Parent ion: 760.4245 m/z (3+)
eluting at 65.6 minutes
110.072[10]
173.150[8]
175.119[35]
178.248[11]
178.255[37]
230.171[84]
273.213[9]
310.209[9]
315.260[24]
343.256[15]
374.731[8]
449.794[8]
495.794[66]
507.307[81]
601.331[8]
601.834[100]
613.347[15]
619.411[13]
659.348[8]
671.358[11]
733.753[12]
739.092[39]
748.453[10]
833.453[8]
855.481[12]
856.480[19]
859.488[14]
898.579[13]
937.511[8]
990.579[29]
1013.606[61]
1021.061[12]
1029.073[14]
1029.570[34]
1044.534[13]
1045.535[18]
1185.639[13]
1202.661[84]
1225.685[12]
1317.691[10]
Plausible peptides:
1. [TMT6plex]-LM[Oxidation]K[TMT6plex]DDPDLEESK[TMT6plex]R, 0.99
PTMs: a TMT 6/10/11-plex tag on the N-terminus, oxidation on M2, a TMT 6/10/11-plex tag on K3 and a TMT 6/10/11-plex tag on K12 | Chemical formula: C89[13C]12H170N21[15N]3O32S | Theoretical neutral mass: 2278.2447 Da | Explained intensity: 65% | Bond coverage: 7 of 12 | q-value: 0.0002 | Protein: Polyprenyl synthetase (Dhaf_3364, B8G2N2) | Residues: 83-95 | Precursor neutral mass: 2278.252 Da | Stretches of unproven order: M2-D4, P6-D7, L8-E9, S11-K12
Matched peaks: 175.119 y(1); 230.171 whole tag; 310.209 y(3)++; 315.260 a(1); 343.256 b(1); 374.731 y(4)++; 495.794 y(6)++; 601.834 y(8)++; 619.411 y(3); 659.348 y(9)++; 739.092 precursor-CH4SO+++; 748.453 y(4); 859.488 y(5)-H2O; 898.579 b(4)-CH4SO; 990.579 y(6); 1013.606 b(5)-CH4SO; 1185.639 y(8)-NH3; 1202.661 y(8); 1225.685 b(7)-CH4SO; 1317.691 y(9)

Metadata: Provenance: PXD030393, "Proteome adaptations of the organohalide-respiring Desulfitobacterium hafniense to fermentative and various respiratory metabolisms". The origin of the sample is Desulfitobacterium hafniense DCB-2. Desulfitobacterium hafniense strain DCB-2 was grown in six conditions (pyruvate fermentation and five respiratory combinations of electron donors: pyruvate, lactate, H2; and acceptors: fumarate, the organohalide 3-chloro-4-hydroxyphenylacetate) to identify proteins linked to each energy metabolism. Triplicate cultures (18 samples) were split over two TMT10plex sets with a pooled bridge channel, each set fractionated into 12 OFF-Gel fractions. Sample details: strain: DCB-2; material: cells; extract: OFF-Gel peptide fraction; fraction: 02. Cleavage enzyme: trypsin. Acquired on Orbitrap Fusion Lumos with HCD.